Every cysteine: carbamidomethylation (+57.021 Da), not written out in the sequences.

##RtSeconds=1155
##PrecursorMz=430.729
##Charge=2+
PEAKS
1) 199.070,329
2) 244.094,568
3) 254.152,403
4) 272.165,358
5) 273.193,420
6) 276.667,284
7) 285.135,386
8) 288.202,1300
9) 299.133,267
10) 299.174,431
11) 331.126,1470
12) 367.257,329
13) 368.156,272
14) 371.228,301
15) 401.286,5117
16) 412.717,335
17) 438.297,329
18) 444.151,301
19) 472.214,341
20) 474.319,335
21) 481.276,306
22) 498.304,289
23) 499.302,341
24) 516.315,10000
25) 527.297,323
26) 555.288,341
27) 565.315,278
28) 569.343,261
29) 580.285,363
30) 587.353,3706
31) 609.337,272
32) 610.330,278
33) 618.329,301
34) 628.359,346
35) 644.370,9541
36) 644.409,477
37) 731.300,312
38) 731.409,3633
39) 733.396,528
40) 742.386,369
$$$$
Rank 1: ESGADILR - 99%
Monoisotopic mass: 859.4399 Da
Matched intensity: 78%
Cleavages seen: 6 of 7
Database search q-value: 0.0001
Protein: Isoleucine--tRNA ligase (ileS, P0C123)
Neutral mass: 859.443 Da
Residues the ladder does not order: L7-R8
What each peak is:
ion	m/z
y2	288.20
y3	401.29
y4	516.32
y5	587.35
y6	644.37
y7	731.41
y4-H2O	498.30
y5-H2O	569.34
b2-H2O	199.07
int GAD	244.09
int SGAD	331.13

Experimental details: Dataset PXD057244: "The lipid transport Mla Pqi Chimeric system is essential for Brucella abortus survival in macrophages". The sample was sourced from Brucella abortus. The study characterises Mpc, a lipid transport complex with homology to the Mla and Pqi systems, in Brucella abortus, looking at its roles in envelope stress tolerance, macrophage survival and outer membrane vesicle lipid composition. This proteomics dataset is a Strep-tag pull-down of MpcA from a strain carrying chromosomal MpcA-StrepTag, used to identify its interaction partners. Sample conditions: material: cell lysate; extract: Strep-tag affinity pull-down of MpcA (MagStrep XT beads). Digestion protease: trypsin. The instrument in this experiment was timsTOF Pro.